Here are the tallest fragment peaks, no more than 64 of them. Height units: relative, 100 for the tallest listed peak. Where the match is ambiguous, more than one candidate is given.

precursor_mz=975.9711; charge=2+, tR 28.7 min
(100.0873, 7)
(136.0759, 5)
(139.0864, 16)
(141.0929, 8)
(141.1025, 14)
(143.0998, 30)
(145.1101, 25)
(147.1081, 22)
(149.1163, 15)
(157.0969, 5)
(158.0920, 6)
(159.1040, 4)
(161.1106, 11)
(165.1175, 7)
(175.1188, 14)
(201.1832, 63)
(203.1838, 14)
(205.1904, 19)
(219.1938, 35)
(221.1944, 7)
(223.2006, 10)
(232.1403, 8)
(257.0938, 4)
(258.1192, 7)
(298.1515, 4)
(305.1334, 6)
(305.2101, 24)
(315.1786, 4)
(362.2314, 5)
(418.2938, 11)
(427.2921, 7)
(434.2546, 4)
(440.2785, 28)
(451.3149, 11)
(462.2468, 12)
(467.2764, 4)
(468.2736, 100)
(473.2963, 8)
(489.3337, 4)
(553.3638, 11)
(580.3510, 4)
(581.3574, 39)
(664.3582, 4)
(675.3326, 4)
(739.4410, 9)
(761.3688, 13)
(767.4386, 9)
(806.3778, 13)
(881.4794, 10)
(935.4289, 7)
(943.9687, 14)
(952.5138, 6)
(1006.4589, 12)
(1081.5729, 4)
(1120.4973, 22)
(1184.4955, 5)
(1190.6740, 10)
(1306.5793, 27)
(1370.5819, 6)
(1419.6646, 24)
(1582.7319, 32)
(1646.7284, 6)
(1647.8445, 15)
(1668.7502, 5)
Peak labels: {"468.2736": "b(1)", "581.3574": "b(2)", "440.2785": "a(1)", "1306.5793": "y(11)-CH4SO", "305.2101": "cleaved tag", "1419.6646": "y(12)-CH4SO", "1120.4973": "y(10)-CH4SO", "943.9687": "p-CH4SO²⁺", "175.1188": "y(1)", "806.3778": "y(7)-CH4SO", "1006.4589": "y(9)-CH4SO", "462.2468": "y(4)-CH4SO", "553.3638": "a(2)", "881.4794": "b(4)", "767.4386": "b(3)", "739.4410": "a(3)", "232.1403": "y(2)", "952.5138": "b(5)", "1370.5819": "y(11)", "158.0920": "y(1)-NH3", "136.0759": "Y immonium", "1184.4955": "y(10)", "1081.5729": "b(6)", "315.1786": "y(3)-CH4SO"}
Top hit: (+304.21)-YLWNAETNEFM(+15.99)GR
Estimated confidence: 99%
Elemental formula: C80[13C]7H127N22[15N]O26S; Theoretical neutral mass: 1949.9249 Da; Precursor error: +1.4 ppm; Bonds covered: 8 of 12; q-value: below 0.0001; Order not fixed by the main ion series: T7-M11

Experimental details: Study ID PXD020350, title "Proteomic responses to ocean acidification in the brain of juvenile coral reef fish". In terms of species, the sample is from Acanthochromis polyacanthus. Experimental condition: material: whole brain; time: juvenile, 5 weeks old; extract: protein, tryptic peptides, SCX fractionated; mixed channels: control and elevated CO2 (short-term, long-term, inter-generational) for sensitive and tolerant parental phenotypes. Digestion protease: trypsin. The instrument used was Q Exactive HF.